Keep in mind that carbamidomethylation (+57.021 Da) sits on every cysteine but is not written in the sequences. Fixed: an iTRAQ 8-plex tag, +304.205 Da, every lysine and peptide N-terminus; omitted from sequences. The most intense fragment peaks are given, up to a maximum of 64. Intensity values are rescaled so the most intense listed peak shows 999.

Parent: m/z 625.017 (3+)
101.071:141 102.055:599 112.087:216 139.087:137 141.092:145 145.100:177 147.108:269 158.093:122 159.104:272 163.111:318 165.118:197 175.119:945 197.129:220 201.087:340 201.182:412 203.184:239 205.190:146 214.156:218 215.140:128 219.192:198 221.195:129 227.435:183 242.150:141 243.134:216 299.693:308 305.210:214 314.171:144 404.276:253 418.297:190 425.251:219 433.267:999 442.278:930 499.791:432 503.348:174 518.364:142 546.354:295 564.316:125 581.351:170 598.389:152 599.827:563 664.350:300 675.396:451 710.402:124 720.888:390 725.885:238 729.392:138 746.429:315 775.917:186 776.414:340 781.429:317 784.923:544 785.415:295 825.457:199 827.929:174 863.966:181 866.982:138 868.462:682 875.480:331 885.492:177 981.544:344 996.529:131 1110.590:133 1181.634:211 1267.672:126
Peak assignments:
175.119  y1+
442.278  y4+
598.389  y5+
299.693  y5++
885.492  y8+
499.791  y9++
564.316  y10++
599.827  y11++
664.350  y12++
720.888  y13++
433.267  b1+
546.354  b2+
675.396  b3+
746.429  b4+
875.480  b5+
158.093  y1-NH3+
425.251  y4-NH3+
581.351  y5-NH3+
710.402  y6-NH3+
781.429  y7-NH3+
868.462  y8-NH3+
981.544  y9-NH3+
1110.590  y10-NH3+
1181.634  y11-NH3+
784.923  b12-NH3++
518.364  a2+
201.087  int. EA
215.140  int. LE-CO
243.134  int. LE
314.171  int. LEA
101.071  imm Q
102.055  imm E
112.087  imm R-NH3
305.210  whole tag
Putative peptide: QLEAELSAERPGLR
How sure: 0.99
PTMs: only the fixed ones
Monoisotopic mass: 1872.0372 Da
Share of listed intensity explained: 66%
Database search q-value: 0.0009
From protein: Sepiapterin reductase (SPR, A0A452FWA7)
Precursor neutral mass: 1872.029 Da
Residues the ladder does not order: S7-E9, P11-L13

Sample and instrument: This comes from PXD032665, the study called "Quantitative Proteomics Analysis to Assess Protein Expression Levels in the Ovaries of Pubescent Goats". The sample was taken from Capra hircus. Conditions of this sample: strain: Anhui white goat; material: ovary; itraq mix: prepubertal and pubertal ovaries. Digestion of the proteins employed trypsin. Mass spectrometer used: Q Exactive HF.